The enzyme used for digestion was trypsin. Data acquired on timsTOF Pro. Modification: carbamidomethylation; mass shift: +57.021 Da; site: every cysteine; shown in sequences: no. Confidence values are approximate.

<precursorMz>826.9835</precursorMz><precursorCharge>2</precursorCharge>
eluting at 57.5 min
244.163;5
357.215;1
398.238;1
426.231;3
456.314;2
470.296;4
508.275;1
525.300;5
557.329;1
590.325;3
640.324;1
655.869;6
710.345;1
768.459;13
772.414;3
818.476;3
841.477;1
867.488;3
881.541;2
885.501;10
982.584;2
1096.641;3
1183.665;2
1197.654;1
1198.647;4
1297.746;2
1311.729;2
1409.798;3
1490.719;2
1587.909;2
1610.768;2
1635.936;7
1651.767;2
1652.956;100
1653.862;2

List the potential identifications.
KVELSNTIPSQLVPK
Certainty: secure

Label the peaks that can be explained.
244.163 -> y2, 456.314 -> y4, 768.459 -> y7, 881.541 -> y8, 982.584 -> y9, 1096.641 -> y10, 1183.665 -> y11, 357.215 -> b3, 470.296 -> b4, 557.329 -> b5, 772.414 -> b7, 885.501 -> b8, 1197.654 -> b11, 655.869 -> b12(2+), 1409.798 -> b13, 867.488 -> b8-H2O, 590.325 -> b11-H2O(2+), 818.476 -> prec-NH3(2+), 1652.956 -> prec, 426.231 -> internal NTIP, 525.300 -> internal PSQLV